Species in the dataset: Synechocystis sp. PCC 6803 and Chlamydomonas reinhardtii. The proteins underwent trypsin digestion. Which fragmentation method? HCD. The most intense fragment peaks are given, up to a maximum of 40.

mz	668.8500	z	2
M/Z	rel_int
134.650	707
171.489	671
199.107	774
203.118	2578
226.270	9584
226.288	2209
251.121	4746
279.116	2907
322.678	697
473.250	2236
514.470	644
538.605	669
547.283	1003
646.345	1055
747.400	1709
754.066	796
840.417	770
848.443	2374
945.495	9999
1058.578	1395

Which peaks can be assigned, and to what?
y5+ 547.283, y6+ +V 646.345, y7+ +T 747.400, y8+ +T 848.443, y9+ +P 945.495, y9++ 473.250, y10+ +L 1058.578, b2+ +FM 279.116, a2+ 251.121, internal PT 199.107

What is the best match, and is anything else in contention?
FMLPTTVTAEAR
Probability: 0.99
Lower-ranked matches: n/a

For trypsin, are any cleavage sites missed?
None were missed.